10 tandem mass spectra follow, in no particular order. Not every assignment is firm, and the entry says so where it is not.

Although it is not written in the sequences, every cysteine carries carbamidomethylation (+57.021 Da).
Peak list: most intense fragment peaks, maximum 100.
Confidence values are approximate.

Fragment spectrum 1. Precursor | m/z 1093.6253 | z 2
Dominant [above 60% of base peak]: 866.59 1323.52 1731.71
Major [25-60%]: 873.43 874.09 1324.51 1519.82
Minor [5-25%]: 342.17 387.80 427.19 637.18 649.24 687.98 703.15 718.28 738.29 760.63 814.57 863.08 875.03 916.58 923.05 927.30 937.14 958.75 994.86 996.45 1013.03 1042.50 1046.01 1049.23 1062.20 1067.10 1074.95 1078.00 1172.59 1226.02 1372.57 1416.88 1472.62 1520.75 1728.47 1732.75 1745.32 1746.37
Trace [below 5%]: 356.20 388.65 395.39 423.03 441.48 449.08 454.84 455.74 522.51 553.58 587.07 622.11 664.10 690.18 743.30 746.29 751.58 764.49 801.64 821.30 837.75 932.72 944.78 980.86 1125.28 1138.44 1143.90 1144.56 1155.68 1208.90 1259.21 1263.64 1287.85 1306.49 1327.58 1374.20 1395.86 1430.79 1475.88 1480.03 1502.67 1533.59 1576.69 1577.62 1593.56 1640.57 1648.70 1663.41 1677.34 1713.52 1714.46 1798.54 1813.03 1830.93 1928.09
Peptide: unidentified
Observed mass: 2185.236 Da

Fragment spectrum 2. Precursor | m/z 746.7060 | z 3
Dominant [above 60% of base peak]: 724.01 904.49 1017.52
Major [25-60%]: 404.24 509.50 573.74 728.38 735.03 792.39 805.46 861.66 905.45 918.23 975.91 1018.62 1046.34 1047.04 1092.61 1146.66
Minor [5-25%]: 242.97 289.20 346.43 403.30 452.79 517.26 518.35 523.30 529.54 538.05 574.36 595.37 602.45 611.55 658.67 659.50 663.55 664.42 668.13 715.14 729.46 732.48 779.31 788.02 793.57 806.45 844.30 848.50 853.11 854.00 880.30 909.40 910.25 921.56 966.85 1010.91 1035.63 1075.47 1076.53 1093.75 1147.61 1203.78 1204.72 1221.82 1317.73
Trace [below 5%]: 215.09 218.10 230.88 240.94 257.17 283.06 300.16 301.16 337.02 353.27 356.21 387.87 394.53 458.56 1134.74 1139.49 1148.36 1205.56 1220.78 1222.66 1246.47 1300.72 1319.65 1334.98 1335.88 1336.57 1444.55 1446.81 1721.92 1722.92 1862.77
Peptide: unassigned
Observed mass: 2237.096 Da

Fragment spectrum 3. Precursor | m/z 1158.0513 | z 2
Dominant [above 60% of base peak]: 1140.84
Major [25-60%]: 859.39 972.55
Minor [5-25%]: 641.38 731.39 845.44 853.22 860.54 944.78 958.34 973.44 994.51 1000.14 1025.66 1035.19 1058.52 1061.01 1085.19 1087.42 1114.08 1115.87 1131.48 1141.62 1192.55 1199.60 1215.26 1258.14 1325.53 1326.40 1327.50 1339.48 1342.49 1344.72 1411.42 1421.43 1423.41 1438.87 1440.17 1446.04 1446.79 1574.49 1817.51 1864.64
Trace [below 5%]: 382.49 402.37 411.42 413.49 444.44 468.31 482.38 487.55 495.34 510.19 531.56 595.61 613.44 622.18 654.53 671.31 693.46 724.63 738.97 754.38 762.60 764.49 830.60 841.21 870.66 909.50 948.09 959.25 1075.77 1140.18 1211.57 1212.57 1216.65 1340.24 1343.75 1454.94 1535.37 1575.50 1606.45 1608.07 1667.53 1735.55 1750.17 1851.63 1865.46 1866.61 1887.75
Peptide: QAEVANQETKEDLPAE[Methyl]NGETK, 45%; or QAEVANQETKEDLPAENGE[Methyl]TK, 40%
From protein: Non-histone chromosomal protein HMG-14 (HMGN1, P05114) | Observed mass: 2314.088 Da
Peak annotations (top candidate): {"b6": 613.44, "b8-NH3": 853.22, "y8": 859.39, "y8 isotope": 860.54, "y17++": 944.78, "y9": 972.55, "y9 isotope": 973.44, "y19++": 1058.52, "y10": 1087.42, "y11-NH3": 1199.60, "b11-NH3": 1211.57, "y11": 1216.65, "b12-H2O": 1325.53, "b12-H2O isotope": 1326.40, "b12": 1343.75, "y12": 1344.72, "b13-H2O": 1438.87}

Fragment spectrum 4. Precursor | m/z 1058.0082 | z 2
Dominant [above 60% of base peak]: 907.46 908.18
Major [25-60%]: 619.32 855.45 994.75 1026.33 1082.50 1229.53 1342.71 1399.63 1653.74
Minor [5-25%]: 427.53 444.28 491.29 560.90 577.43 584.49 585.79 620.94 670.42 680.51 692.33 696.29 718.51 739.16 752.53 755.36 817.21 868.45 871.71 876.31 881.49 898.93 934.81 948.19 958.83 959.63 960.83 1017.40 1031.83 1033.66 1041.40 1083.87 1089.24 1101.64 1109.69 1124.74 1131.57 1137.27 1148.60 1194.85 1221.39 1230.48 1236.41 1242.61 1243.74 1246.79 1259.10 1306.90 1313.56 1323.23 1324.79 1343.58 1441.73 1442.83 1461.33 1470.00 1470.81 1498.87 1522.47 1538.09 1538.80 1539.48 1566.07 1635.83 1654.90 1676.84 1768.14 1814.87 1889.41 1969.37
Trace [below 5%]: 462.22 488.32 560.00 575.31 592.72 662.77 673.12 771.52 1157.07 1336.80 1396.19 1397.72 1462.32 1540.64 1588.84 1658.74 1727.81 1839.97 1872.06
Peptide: ATEPQM[Oxidation]VLFNLYDDW[Oxidation]LK, 70%
Observed mass: 2114.002 Da
Peak annotations: {"y3-H2O": 444.28, "y3": 462.22, "y4": 577.43, "y5": 692.33, "b7-H2O": 755.36, "y6": 855.45, "b8-H2O": 868.45, "y14++": 907.46, "y8": 1082.50, "y9": 1229.53, "y9 isotope": 1230.48, "b11-H2O": 1242.61, "b11-H2O isotope": 1243.74, "y10": 1342.71, "y10 isotope": 1343.58, "y11": 1441.73, "y11 isotope": 1442.83, "b13": 1538.80, "y12": 1588.84, "b14-H2O": 1635.83, "b14": 1653.74, "b14 isotope": 1654.90}

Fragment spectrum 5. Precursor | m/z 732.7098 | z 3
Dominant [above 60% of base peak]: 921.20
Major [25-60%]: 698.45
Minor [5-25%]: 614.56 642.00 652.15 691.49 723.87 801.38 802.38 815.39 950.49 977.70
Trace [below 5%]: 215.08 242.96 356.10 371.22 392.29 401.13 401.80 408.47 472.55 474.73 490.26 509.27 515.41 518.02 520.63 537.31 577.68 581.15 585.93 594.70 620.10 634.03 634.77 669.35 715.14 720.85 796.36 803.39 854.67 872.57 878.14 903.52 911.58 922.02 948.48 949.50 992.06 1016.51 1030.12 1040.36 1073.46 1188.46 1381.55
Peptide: LEIPGSRLEQE[Methyl]EPLTDAER, 40%; or LEIPGSRLEQEE[Methyl]PLTDAER, 35%; or LEIPGSRLE[Methyl]QEEPLTDAER, 5%
From protein: Tight junction-associated protein 1 (TJAP1, Q5JTD0) | Observed mass: 2195.108 Da
Peak annotations (top candidate): {"b2": 242.96, "b3": 356.10, "y7++": 401.13, "y16+++": 614.56, "b11++": 634.03, "y17+++": 652.15, "b12++": 698.45, "y7": 801.38, "y7 isotope": 802.38, "y15++": 872.57, "b16++": 911.58, "y16++": 921.20, "y17++": 977.70}

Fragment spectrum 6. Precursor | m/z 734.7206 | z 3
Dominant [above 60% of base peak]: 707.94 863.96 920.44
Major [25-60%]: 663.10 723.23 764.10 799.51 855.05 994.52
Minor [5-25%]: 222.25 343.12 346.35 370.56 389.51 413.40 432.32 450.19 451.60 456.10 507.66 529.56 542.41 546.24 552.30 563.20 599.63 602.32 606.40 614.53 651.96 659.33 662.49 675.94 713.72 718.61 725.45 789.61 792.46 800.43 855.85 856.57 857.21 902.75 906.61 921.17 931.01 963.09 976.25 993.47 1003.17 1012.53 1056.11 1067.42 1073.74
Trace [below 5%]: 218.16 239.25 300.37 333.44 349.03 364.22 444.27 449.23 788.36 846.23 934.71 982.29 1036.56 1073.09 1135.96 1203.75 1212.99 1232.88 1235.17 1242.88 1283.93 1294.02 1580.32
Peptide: TDM[Oxidation]IQALGGVEGILE[Methyl]HTLFK, 60%; or TDM[Oxidation]IQALGGVE[Methyl]GILEHTLFK, 20%
Observed mass: 2201.140 Da
Peak annotations (top candidate): {"b3": 364.22, "a4": 449.23, "y7++": 451.60, "y8++": 507.66, "b6-NH3": 659.33, "y18+++": 663.10, "y14++": 764.10, "y6": 788.36, "b7": 789.61, "y15++": 799.51, "b8": 846.23, "y16++": 863.96, "y17++": 920.44, "y18++": 993.47}

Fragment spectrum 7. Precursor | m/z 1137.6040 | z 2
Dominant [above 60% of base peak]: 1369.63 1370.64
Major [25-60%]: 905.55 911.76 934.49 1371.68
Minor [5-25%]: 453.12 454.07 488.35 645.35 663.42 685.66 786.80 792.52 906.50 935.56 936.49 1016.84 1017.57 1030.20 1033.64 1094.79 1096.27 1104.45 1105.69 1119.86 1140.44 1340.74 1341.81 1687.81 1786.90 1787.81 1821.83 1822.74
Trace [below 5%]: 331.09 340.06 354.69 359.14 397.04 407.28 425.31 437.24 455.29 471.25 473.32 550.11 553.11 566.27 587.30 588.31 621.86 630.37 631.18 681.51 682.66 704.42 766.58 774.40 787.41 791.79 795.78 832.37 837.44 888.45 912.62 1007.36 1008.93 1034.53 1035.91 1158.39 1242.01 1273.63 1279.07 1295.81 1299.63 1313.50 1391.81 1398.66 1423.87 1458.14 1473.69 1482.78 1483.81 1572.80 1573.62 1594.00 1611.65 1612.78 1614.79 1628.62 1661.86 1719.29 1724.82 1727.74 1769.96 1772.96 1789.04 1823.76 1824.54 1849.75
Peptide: [Delta:H(2)C(2)]-ESPIPIEIPPAAVPSYVPESR, 90%
Error: -0.4 ppm | From protein: Roquin-1 (RC3H1, Q5TC82) | Observed mass: 2273.193 Da
Peak annotations: {"b3": 340.06, "a4": 425.31, "b4": 453.12, "b4 isotope": 454.07, "y4-NH3": 471.25, "y4": 488.35, "b5": 550.11, "y5": 587.30, "b6-H2O": 645.35, "b6": 663.42, "y13++": 685.66, "b7-H2O": 774.40, "b7": 792.52, "y7": 837.44, "b8": 905.55, "b8 isotope": 906.50, "y17++": 911.76, "y8": 934.49, "y8 isotope": 935.56, "y19++": 1016.84, "y9": 1033.64, "y9 isotope": 1034.53, "y10": 1104.45, "b13": 1340.74, "b13 isotope": 1341.81, "y13": 1369.63, "y13 isotope": 1370.64, "y14": 1482.78, "y14 isotope": 1483.81, "b16": 1687.81, "b17": 1786.90, "b17 isotope": 1787.81}

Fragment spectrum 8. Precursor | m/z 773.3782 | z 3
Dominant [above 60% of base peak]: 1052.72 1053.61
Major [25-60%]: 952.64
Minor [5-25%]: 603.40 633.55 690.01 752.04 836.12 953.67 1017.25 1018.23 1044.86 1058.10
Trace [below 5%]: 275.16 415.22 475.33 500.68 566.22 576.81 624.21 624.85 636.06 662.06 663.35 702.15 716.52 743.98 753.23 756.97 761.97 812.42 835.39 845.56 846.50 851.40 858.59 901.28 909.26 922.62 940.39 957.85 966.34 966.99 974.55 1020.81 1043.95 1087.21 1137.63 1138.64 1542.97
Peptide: AE[Methyl]AESM[Oxidation]YQIKYEELQSLAGK, 85%
Error: -0.9 ppm | From protein: Keratin, type II cytoskeletal 8 (KRT8, P05787) | Observed mass: 2317.113 Da
Peak annotations: {"y3": 275.16, "b4": 415.22, "y5": 475.33, "y6": 603.40, "y11++": 633.55, "y12++": 690.01, "y18+++": 702.15, "y7": 716.52, "b7": 812.42, "y14++": 835.39, "y8": 845.56, "y8 isotope": 846.50, "b14++": 858.59, "y15++": 909.26, "b15++": 922.62, "b8": 940.39, "y16++": 952.64, "y9": 974.55, "y17++": 1017.25, "y18++": 1052.72, "b18++": 1058.10, "y10": 1137.63}

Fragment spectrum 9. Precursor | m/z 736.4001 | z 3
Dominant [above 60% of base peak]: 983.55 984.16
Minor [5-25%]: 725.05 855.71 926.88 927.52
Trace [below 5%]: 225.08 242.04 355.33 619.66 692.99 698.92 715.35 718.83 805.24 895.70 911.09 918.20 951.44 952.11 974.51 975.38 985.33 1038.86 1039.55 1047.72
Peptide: LQLE[Methyl]TEIEALKEELLFM[Oxidation]K, 35%
Observed mass: 2206.178 Da
Peak annotations: {"b2": 242.04, "b3": 355.33, "y13++": 805.24, "y14++": 855.71, "y15-H2O++": 918.20, "y15++": 926.88, "y16-H2O++": 974.51, "y16++": 983.55, "y17++": 1047.72}

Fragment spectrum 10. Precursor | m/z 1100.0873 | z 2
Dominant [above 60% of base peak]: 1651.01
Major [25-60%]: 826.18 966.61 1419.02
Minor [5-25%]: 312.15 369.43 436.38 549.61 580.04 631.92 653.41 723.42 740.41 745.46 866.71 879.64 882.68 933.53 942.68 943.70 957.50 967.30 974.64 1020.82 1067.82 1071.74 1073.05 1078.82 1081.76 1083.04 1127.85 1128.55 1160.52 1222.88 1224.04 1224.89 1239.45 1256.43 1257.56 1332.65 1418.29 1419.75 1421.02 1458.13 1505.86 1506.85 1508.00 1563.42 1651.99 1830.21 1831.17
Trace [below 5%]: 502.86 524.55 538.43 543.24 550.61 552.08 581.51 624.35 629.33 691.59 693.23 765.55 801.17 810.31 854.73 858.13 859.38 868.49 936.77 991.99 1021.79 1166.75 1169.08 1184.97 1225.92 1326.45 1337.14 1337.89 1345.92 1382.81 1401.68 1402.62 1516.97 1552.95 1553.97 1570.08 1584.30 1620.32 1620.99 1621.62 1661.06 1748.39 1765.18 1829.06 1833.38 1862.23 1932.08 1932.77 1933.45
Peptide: [Delta:H(2)C(2)]-LQPALPPEAQSVPELEEVAR, 40%
Observed mass: 2198.160 Da
Peak annotations: {"b4": 436.38, "b5": 549.61, "y15++": 826.18, "b8-H2O": 854.73, "y16++": 882.68, "y8": 942.68, "y18-H2O++": 957.50, "y18++": 966.61, "b10": 1071.74, "y14": 1553.97, "y15": 1651.01, "y15 isotope": 1651.99}

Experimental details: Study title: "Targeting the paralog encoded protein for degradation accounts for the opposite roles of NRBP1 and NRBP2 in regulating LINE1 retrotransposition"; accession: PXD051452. The sample material stems from Homo sapiens. Digestion was done with trypsin. Fragments were measured at unit resolution, so match them within 0.5 m/z.